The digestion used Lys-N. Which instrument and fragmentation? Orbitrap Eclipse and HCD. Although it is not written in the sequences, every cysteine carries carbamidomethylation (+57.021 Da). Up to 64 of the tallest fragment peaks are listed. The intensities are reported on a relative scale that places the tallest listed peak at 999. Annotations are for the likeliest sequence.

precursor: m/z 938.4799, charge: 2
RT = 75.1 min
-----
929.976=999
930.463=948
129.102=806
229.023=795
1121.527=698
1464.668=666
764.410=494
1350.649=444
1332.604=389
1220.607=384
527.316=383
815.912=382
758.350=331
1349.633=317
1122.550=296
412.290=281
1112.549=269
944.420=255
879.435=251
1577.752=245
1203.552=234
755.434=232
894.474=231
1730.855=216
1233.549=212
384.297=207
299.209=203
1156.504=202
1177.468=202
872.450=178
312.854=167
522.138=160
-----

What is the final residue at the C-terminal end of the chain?
That is asparagine (N).

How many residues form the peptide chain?
16 amino acid residues.

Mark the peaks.
y6 = 764.410, y7 = 879.435, y9 = 1121.527, y10 = 1220.607, y11 = 1349.633, y12 = 1464.668, y13 = 1577.752, b3 = 299.209, b4 = 412.290, b5 = 527.316, b7 = 755.434, b10 = 1112.549, b14²⁺ = 815.912, b15²⁺ = 872.450, y10-NH3 = 1203.552, y11-NH3 = 1332.604, y15-NH3 = 1730.855, a4 = 384.297, p-NH3²⁺ = 929.976

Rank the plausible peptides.
KGLIDEVNQDFTNRIN [0.99]

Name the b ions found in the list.
b3, b4, b5, b7, b10, b14 and b15.

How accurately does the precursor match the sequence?
The mass error is -1.8 ppm, as the calculated m/z is 938.4816.

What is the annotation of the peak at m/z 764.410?
The peak at m/z 764.410 is y6: the last 6 residues (FTNRIN), charge 1+.